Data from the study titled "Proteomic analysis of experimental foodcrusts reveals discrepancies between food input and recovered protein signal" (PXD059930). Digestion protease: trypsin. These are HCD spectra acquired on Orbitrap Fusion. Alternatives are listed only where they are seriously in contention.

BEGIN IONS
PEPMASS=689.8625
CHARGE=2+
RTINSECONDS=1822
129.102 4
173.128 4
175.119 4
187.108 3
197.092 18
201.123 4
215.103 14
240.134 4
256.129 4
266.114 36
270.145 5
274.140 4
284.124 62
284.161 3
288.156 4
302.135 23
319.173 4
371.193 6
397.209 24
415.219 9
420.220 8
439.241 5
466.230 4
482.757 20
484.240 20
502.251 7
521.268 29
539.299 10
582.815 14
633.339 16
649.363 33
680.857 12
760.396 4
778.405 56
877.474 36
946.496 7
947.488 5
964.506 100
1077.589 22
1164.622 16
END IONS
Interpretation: [Acetyl]-ATSLSVEKTTSGR
P(correct): 99%
Mods: acetylation on the N-terminus | Chemical formula: C56H99N17O23 | Matched intensity: 91% | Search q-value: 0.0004 | Precursor neutral mass: 1377.710 Da | Order taken from the database: S11-G12
Ion assignments: 173.128 = int. SL-CO, 175.119 = y1, 187.108 = a2, 197.092 = b2-H2O, 201.123 = int. SL, 215.103 = b2, 270.145 = int. SLS-H2O, 274.140 = a3, 284.124 = b3-H2O, 288.156 = int. SLS, 302.135 = b3, 319.173 = y3, 397.209 = b4-H2O, 415.219 = b4, 420.220 = y4, 439.241 = y8^2, 482.757 = y9^2, 484.240 = b5-H2O, 502.251 = b5, 521.268 = y5, 539.299 = y10^2, 582.815 = y11^2, 633.339 = y12^2, 649.363 = y6, 680.857 = prec-H2O^2, 760.396 = y7-H2O, 778.405 = y7, 877.474 = y8, 946.496 = y9-H2O, 947.488 = y9-NH3, 964.506 = y9, 1077.589 = y10, 1164.622 = y11